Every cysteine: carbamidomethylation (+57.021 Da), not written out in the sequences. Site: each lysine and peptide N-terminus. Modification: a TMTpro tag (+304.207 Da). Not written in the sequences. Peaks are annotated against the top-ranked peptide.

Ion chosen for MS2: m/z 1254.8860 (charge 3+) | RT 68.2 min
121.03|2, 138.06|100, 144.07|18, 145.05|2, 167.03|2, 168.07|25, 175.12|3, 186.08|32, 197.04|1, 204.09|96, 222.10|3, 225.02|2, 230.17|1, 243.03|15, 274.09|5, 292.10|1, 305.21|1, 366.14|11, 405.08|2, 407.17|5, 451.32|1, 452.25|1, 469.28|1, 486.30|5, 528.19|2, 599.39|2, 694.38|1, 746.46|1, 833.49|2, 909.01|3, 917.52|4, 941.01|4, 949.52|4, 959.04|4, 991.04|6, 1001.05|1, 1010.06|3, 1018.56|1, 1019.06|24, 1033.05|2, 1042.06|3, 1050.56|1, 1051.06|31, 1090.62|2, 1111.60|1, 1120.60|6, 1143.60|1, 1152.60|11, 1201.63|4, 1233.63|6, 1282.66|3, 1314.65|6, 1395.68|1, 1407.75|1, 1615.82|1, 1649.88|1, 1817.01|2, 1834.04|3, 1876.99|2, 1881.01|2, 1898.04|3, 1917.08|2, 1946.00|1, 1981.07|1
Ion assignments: 138.06 is HexNAc fragment oxonium, 144.07 is HexNAc fragment oxonium, 168.07 is HexNAc-2H2O oxonium, 175.12 is y1+, 186.08 is HexNAc-H2O oxonium, 204.09 is HexNAc oxonium, 305.21 is tag ion, 366.14 is HexHexNAc oxonium, 452.25 is b1+, 469.28 is y4-NH3+, 486.30 is y4+, 528.19 is Hex2HexNAc oxonium, 599.39 is y5+, 694.38 is b3+, 746.46 is y6+, 833.49 is y7+, 949.52 is Y0++, 1051.06 is Y1++, 1090.62 is y10+, 1233.63 is Y3++, 1314.65 is Y4++, 1395.68 is Y5++, 1898.04 is Y0+
Best candidate: M(+15.99)IENGSLSFLPTLR, glycosylated (about 1865 Da of glycan, composition uncertain) - 0.90

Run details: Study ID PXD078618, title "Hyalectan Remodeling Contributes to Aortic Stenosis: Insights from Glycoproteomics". The sample comes from Homo sapiens. The sample: material: aortic valve leaflet; extract: guanidine HCl extract, glycopeptide enriched (HILIC-Z); multiplexed groups: control valve, noncalcified and calcified regions of diseased valve, pooled reference. Proteins were proteolysed with trypsin. Which instrument and fragmentation? Orbitrap Ascend and HCD.